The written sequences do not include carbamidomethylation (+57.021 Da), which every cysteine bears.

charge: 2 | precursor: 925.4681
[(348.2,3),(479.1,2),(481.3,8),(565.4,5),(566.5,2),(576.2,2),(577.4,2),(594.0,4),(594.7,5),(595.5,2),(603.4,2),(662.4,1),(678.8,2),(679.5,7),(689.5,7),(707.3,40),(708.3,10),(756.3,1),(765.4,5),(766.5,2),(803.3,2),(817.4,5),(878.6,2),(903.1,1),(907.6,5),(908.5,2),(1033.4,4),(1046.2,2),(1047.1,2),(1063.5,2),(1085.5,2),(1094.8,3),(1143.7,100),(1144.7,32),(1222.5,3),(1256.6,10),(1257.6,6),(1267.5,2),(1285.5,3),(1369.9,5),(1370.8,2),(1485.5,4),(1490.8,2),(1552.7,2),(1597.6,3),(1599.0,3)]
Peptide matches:
1. HDLDLLPGGDLTEIGER, probability 90%
Chemical formula: C79H128N22O29
Calculated mass: 1848.9218 Da
Precursor error: -0.1 ppm
Explained intensity: 75%
Bonds covered: 4 of 16
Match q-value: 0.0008
Observed mass: 1848.922 Da
Residues the ladder does not order: H1-D4, P7-D10, L11-R17
Interpreted peaks: 817.4 is y7+; 1143.7 is y11+; 1256.6 is y12+ +L; 1369.9 is y13+ +L; 481.3 is b4+; 707.3 is b6+ +LL; 1033.4 is b10+; 348.2 is b3-H2O+; 689.5 is b6-H2O+; 679.5 is a6+; 708.3 is b6+ isotope; 1144.7 is y11+ isotope; 1257.6 is y12+ isotope; 1370.8 is y13+ isotope

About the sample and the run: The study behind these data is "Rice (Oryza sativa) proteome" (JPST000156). In terms of species, the sample is from Oryza sativa. Conditions of this sample: material: undifferentiated cultured cells; extract: tryptic digest. Protease used: trypsin. Instrument: LTQ Orbitrap. Fragment tolerance: 0.5 m/z.